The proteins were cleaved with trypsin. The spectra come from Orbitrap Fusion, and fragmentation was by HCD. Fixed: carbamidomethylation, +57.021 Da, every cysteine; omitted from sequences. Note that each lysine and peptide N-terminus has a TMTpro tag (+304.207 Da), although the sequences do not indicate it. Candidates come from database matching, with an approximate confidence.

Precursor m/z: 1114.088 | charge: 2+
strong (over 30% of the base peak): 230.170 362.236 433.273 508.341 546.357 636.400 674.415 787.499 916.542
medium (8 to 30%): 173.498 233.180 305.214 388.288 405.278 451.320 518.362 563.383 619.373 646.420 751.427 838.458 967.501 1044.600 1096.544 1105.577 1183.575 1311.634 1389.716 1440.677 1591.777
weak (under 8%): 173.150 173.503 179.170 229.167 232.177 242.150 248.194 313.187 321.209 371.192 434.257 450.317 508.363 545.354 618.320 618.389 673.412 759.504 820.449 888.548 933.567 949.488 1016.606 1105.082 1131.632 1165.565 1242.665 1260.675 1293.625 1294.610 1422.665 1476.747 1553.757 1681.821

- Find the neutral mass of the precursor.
  2226.161 Da, which is the difference m/z − 1.00728 multiplied by 2.

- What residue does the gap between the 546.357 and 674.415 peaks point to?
  The spacing of 128.058 matches glutamine (Q), whose residue mass is 128.059.

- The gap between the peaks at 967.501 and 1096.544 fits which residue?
  The peaks are 129.043 apart, matching glutamate (E) with residue mass 129.043.

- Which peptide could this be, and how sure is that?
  {"GALQIEQSEESDQGK": "99%"}

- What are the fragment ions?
  451.320 y1+, 508.341 y2+, 636.400 y3+, 751.427 y4+, 838.458 y5+, 967.501 y6+, 1096.544 y7+, 1183.575 y8+, 1311.634 y9+, 1440.677 y10+, 1553.757 y11+, 1681.821 y12+, 362.236 b1+, 433.273 b2+, 546.357 b3+, 674.415 b4+, 787.499 b5+, 916.542 b6+, 1044.600 b7+, 1131.632 b8+, 1260.675 b9+, 1389.716 b10+, 1476.747 b11+, 1591.777 b12+, 618.389 y3-H2O+, 619.373 y3-NH3+, 820.449 y5-H2O+, 949.488 y6-H2O+, 1165.565 y8-H2O+, 1293.625 y9-H2O+, 1294.610 y9-NH3+, 1422.665 y10-H2O+, 1242.665 b9-H2O+, 405.278 a2+, 518.362 a3+, 646.420 a4+, 759.504 a5+, 888.548 a6+, 1016.606 a7+, 1105.082 parent-H2O++, 1105.577 parent-NH3++, 242.150 int LQ, 313.187 int ALQ, 371.192 int QIE, 305.214 cleaved tag

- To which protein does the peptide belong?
  protein-tyrosine-phosphatase (Ptprd, A0ABK0LD14), residues 194 to 208.